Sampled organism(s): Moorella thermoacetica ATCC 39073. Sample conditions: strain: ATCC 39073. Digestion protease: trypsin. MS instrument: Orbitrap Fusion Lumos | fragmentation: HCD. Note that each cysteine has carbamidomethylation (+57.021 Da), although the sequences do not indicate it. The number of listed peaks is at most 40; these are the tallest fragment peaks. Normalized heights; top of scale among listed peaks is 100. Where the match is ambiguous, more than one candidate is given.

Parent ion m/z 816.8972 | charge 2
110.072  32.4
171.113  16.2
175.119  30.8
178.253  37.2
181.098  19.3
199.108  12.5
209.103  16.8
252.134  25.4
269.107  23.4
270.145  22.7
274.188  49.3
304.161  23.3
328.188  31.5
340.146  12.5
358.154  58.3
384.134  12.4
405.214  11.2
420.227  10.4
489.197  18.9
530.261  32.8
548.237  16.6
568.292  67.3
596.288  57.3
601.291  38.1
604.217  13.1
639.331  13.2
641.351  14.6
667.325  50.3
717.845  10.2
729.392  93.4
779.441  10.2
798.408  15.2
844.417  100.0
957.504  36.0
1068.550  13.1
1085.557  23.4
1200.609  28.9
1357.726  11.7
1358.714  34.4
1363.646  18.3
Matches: {"PTAYDQIDKAPEER": "99%"}
Elemental formula: C70H109N19O26
Bonds covered: 10 of 13
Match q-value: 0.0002
Termini: one end was not made by the enzyme
Fragment assignments: 844.417 [y7] | 729.392 [y6] | 601.291 [y5] | 957.504 [y8] | 530.261 [y4] | 175.119 [y1] | 252.134 [b3-H2O] | 1085.557 [y9] | 304.161 [y2] | 270.145 [b3] | 181.098 [b2-H2O] | 1363.646 [y11] | 548.237 [b5] | 171.113 [a2] | 199.108 [b2] | 717.845 [y12 2+]